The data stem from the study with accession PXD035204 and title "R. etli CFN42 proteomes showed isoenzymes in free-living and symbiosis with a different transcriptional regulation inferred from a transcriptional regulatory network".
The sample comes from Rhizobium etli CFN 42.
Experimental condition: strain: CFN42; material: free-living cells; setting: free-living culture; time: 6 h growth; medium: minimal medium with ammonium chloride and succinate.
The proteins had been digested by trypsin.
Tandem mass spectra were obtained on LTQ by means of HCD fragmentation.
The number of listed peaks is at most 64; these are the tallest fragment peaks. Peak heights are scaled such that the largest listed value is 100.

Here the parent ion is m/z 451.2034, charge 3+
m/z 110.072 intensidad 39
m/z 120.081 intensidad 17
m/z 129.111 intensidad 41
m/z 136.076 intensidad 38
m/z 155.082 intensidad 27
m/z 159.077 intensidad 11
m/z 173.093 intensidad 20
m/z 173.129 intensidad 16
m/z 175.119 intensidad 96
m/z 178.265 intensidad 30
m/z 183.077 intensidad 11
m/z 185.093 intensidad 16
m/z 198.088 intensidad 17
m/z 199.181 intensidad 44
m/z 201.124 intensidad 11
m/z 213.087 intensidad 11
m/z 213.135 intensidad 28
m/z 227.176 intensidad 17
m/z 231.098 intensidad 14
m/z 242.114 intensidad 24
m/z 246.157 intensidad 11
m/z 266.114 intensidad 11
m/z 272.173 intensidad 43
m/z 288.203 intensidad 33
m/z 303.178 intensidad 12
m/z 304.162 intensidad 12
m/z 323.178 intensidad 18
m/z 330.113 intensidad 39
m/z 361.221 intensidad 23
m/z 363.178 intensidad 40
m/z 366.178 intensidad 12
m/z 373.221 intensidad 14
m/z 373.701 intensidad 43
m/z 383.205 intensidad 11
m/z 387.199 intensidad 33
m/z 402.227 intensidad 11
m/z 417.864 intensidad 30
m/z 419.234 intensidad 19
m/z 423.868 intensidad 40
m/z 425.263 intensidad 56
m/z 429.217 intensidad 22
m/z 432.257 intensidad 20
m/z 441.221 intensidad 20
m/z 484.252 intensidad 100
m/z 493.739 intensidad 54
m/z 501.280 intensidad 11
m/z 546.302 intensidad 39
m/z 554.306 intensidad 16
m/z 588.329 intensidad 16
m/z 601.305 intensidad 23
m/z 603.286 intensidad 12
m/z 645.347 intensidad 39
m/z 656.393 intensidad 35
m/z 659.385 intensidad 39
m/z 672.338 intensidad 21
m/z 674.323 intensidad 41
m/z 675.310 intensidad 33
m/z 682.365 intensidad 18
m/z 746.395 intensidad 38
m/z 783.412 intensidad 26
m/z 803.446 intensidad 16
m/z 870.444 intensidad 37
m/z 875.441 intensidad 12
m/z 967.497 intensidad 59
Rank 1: EAM(ox)EETGYHLR [0.99]
Theoretical neutral mass: 1350.5874 Da; Cleavages seen: 7 of 10; Source protein: GDP-mannose pyrophosphatase (RHE_CH01485, Q2KA48); Taxon: Rhizobium etli; Order not shown by the fragments: E1-E4
Identified fragments:
110.072 immonium H
136.076 immonium Y
173.093 a2
175.119 y1
183.077 b2-H2O
213.135 y3++
288.203 y2
323.178 y5++
330.113 b3-H2O
373.701 y6++
425.263 y3
429.217 y7-H2O++
493.739 y8-H2O++
588.329 y4
645.347 y5
746.395 y6
875.441 y7